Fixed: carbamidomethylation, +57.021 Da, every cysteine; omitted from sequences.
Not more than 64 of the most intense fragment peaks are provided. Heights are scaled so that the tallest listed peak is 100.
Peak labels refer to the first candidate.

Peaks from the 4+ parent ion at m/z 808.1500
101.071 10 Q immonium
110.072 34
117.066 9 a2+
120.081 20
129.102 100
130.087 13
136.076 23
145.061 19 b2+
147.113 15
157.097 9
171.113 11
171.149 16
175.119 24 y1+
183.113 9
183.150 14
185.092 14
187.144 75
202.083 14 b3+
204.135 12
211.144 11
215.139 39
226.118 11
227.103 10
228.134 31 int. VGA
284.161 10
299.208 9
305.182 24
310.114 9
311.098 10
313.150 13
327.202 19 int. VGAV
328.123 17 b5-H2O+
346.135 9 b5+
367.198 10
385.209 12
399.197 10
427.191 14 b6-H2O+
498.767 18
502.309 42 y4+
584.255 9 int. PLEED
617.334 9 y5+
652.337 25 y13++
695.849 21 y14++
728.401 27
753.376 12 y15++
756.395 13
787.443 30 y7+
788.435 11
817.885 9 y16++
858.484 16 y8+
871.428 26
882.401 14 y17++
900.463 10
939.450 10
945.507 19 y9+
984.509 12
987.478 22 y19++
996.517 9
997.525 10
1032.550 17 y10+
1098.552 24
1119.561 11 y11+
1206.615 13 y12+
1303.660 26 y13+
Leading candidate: SGGGSVGAVVVKQ(deam)EPLEEDSPSSSSAGLDKAQR 0.80 / SGGGSVGAVVVKQEPLEEDSPSSSSAGLDKAQR isolated at M+1 0.20
Either deamidation, or the instrument picked a heavier isotope.
Taxon: Homo sapiens
Neutral mass: 3228.571 Da

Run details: Organism of origin: Homo sapiens. Conditions of this sample: material: fibroblast cells; treatment: interleukin 1-beta; extract: nuclear protein fraction; method: data-dependent LC-MS/MS, Q Exactive, label-free. Digestion of the proteins employed trypsin. The fragments were produced by HCD.